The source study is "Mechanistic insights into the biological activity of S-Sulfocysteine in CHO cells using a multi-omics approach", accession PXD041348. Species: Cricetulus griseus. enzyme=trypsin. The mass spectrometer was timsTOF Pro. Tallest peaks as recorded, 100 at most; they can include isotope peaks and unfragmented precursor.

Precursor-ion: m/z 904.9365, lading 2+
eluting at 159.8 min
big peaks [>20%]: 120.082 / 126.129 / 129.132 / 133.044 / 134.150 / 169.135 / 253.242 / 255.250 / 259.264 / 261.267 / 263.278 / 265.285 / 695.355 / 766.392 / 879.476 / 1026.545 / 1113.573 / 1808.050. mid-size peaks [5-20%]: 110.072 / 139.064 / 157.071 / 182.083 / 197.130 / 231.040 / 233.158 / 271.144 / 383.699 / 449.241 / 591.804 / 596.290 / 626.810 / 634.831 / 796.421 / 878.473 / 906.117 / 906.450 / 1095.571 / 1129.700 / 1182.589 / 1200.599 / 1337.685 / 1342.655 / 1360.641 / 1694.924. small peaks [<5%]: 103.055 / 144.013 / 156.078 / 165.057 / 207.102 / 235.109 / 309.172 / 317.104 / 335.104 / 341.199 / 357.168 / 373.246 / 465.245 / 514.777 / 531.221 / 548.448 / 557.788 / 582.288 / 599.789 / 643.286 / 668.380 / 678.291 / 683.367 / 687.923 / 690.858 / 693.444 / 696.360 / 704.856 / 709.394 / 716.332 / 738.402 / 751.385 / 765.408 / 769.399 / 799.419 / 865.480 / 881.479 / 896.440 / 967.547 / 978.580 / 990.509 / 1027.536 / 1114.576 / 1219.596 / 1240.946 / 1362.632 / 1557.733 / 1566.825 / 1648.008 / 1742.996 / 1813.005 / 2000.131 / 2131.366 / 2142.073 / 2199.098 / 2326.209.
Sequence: (+304.21)-C(+57.02)MVALFSSC(+57.02)PVAY (firm)
Calculated mass: 1807.8632 Da; Precursor error: -2.6 ppm; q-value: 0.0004; Cleavage: one end was not made by the enzyme; Order not shown by the fragments: P10-A12
Labelled peaks: 120.082 imm F, 126.129 reporter ion, 129.132 reporter ion, 133.044 imm C(cam), 134.150 reporter ion, 182.083 y1+, 235.109 y2-H2O+, 335.104 internal SSC(+57.02), 449.241 y4+, 465.245 b1+, 596.290 b2+, 678.291 y6-H2O+, 695.355 b3+, 696.360 b3+ isotope, 738.402 a4+, 766.392 b4+, 879.476 b5+, 1026.545 b6+, 1095.571 b7-H2O+, 1113.573 b7+, 1114.576 b7+ isotope, 1182.589 b8-H2O+, 1200.599 b8+, 1360.641 b9+